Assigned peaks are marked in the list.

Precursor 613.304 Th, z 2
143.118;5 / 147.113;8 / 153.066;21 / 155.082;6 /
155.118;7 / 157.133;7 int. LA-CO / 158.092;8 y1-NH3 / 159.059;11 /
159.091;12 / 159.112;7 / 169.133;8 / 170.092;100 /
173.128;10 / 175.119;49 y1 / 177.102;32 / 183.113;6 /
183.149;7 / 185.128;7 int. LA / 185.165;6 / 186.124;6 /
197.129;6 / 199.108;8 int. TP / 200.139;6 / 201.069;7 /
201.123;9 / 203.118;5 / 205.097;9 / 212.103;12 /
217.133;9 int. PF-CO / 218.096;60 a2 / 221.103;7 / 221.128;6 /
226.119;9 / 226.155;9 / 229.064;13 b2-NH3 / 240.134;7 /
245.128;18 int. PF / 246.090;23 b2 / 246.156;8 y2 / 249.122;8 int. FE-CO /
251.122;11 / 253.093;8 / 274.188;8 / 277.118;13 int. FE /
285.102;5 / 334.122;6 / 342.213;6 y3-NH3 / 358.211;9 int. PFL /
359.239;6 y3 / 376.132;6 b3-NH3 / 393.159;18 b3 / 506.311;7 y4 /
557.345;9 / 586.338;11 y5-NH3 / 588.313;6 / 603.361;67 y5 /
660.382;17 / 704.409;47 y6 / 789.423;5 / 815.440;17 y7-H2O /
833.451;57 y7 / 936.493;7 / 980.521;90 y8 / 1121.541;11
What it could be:
- NMFETPFLAR [firm, 99%]
PTMs: none
Formula: C56H84N14O15S
Calculated monoisotopic mass: 1224.5961 Da
Observed mass: 1224.593 Da
Order taken from the database: N1-M2

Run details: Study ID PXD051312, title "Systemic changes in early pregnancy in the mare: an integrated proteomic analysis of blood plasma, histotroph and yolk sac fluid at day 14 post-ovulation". This one is from Equus caballus. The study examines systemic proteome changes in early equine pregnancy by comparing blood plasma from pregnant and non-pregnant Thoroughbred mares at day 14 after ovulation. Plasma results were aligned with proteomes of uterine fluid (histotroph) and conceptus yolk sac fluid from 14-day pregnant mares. For digestion, trypsin was used. Fragmented by HCD.